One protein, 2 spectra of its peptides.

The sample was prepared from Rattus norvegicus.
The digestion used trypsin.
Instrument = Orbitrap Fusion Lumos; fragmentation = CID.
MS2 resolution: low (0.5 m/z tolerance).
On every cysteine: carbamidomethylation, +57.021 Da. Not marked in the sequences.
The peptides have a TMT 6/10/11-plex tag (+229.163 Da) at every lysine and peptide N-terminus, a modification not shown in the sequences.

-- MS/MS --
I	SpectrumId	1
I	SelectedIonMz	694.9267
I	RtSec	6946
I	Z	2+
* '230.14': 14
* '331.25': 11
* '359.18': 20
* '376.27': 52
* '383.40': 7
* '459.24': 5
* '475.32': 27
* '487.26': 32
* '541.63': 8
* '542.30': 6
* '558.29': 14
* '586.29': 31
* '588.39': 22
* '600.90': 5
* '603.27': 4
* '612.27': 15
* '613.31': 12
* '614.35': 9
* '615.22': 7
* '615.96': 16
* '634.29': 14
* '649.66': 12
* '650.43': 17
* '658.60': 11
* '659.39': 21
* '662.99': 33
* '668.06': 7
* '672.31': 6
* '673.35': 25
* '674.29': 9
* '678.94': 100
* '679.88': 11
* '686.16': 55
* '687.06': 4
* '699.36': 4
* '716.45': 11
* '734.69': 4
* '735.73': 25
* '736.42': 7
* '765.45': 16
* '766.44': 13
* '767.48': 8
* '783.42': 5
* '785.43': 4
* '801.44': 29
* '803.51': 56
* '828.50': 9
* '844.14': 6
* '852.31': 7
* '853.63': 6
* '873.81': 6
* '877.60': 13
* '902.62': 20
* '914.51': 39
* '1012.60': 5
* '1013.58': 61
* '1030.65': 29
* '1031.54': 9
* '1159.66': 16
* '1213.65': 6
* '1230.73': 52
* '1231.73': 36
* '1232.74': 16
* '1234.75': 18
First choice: EQVSQLVK [near certain]
Assignments: 331.25 (a1); 359.18 (b1); 376.27 (y1); 459.24 (a2); 475.32 (y2); 487.26 (b2); 558.29 (a3); 586.29 (b3); 588.39 (y3); 673.35 (b4); 674.29 (b4 13C); 686.16 (precursor-H2O^2); 699.36 (y4-NH3); 716.45 (y4); 783.42 (b5-H2O); 785.43 (y5-H2O); 801.44 (b5); 803.51 (y5); 902.62 (y6); 914.51 (b6); 1012.60 (y7-H2O); 1013.58 (b7); 1030.65 (y7); 1031.54 (y7 13C)

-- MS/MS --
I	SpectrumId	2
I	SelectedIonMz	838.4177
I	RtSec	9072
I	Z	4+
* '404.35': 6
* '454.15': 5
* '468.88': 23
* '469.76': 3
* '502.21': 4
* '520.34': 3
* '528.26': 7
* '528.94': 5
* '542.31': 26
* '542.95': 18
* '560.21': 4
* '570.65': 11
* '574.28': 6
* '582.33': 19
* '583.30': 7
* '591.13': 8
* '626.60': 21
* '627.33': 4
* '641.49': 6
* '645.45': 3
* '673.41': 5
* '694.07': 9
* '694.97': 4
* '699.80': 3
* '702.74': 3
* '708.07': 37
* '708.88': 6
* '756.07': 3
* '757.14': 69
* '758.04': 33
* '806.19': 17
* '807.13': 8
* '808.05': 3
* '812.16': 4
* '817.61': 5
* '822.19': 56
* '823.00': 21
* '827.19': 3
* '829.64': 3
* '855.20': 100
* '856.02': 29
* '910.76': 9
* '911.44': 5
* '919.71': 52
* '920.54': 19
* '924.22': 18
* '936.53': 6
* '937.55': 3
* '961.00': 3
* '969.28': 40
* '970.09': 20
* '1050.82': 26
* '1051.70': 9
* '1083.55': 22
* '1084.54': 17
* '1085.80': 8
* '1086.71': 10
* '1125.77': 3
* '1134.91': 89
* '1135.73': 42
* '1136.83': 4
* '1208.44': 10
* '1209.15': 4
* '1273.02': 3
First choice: SHQPQEFPAYVEPTNDEICEAFRK [near certain]
Assignments: 404.35 (b5^2); 454.15 (b2); 468.88 (b6^2); 520.34 (y6^2); 542.31 (b7^2); 570.65 (y12^3); 582.33 (b3); 583.30 (b3 13C); 626.60 (b9^2); 641.49 (y8^2); 708.07 (b10^2); 756.07 (y10^2); 757.14 (y17^3 or b11^2); 822.19 (b12^2); 855.20 (y12^2); 919.71 (y13^2); 924.22 (y21^3); 936.53 (b6); 937.55 (b6 13C); 969.28 (y14^2); 1050.82 (y15^2); 1083.55 (b7); 1084.54 (b7 13C); 1085.80 (y16^2); 1134.91 (y17^2); 1208.44 (y18^2)

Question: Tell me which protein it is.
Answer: Vitamin D-binding protein (Gc, P04276).

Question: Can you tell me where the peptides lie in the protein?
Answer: EQVSQLVK (58-65), SHQPQEFPAYVEPTNDEICEAFRK (127-150).

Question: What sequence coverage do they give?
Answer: Sequence coverage is 7% (32 of 476 residues).